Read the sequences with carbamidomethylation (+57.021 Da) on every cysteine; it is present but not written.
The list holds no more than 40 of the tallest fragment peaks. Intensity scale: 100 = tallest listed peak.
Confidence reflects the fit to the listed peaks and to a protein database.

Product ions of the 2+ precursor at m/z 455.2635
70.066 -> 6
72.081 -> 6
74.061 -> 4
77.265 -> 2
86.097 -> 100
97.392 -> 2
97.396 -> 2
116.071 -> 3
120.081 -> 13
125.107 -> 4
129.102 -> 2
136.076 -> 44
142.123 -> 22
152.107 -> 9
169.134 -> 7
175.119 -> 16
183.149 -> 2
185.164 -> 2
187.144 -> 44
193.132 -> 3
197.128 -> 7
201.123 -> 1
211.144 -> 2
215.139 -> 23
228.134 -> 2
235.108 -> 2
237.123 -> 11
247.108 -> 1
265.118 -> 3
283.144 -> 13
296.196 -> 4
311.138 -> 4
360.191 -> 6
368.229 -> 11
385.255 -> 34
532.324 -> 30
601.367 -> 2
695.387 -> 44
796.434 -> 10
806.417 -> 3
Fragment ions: 175.119 y1 +R, 385.255 y3 +PI, 532.324 y4 +F, 695.387 y5 +Y, 796.434 y6 +T, 215.139 b2 +LT, 368.229 y3-NH3, 197.128 b2-H2O, 360.191 b3-H2O, 187.144 a2, 183.149 internal PI-CO, 211.144 internal PI, 237.123 internal TY-CO, 247.108 internal TY-H2O, 265.118 internal TY, 283.144 internal YF-CO, 311.138 internal YF, 70.066 Imm-P, 74.061 Imm-T, 86.097 Imm-L/I, 120.081 Imm-F, 136.076 Imm-Y
Best hit: LTYFPIR (0.99)
Mods: none | Formula: C45H68N10O10 | Calculated mass: 908.5120 Da | Share of listed intensity explained: 84% | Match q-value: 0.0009 | From protein: glutathione transferase (PLOB_00030717, A0ABN8RZH2) | Protein's organism: Porites lobata | Order not shown by the fragments: P5-I6

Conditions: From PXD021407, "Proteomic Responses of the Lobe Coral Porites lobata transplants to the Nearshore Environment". Species sampled: Porites lobata. Recorded for this sample: material: coral fragment; extract: host S9 post-mitochondrial protein fraction, tryptic digest. The sample was digested using trypsin. MS instrument: Q Exactive | fragmentation: HCD.